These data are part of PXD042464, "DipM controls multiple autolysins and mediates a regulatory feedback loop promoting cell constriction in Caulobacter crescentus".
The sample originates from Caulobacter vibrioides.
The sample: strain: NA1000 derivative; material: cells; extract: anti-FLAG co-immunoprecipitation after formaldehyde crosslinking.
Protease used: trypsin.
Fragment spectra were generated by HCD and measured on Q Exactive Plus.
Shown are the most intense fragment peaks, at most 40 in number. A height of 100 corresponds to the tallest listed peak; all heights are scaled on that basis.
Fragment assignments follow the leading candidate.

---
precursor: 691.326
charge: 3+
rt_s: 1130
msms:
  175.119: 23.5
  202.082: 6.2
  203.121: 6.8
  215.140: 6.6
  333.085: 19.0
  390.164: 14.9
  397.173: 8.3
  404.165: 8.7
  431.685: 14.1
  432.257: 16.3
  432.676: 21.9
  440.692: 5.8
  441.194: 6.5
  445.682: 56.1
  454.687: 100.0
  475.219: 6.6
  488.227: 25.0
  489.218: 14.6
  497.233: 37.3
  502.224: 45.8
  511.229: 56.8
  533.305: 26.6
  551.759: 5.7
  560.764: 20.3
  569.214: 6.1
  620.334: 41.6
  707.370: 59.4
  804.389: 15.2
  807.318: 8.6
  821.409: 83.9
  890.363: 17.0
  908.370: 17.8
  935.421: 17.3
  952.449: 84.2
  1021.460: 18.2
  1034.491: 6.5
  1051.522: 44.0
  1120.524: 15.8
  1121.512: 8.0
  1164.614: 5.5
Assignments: 175.119 [y1] | 202.082 [internal NS] | 215.140 [internal TL] | 333.085 [b3] | 390.164 [internal NSST] | 404.165 [b7(2+)] | 432.257 [y4] | 445.682 [b8-18(2+)] | 454.687 [b8(2+)] | 502.224 [b9-18(2+)] | 511.229 [b9(2+)] | 533.305 [y5] | 551.759 [b10-18(2+)] | 560.764 [b10(2+)] | 569.214 [b5] | 620.334 [y6] | 707.370 [y7] | 804.389 [y8-17] | 807.318 [b7] | 821.409 [y8] | 890.363 [b8-18] | 908.370 [b8] | 935.421 [y9-17] | 952.449 [y9] | 1021.460 [b9] | 1034.491 [y10-17] | 1051.522 [y10] | 1120.524 [b10] | 1164.614 [y11]
Peptide: DGC(cam)VHTHTLVMNSSTGTVR
Conf.: 0.99
Not ruled out: none close
Modified residues: carbamidomethylation on C3; Explained intensity: 85%; Backbone bonds with an ion: 12 of 18; From protein: Fructose-1,6-bisphosphatase (glpX, A0A0H3C840); Residues: 291-309; Measured neutral mass: 2070.956 Da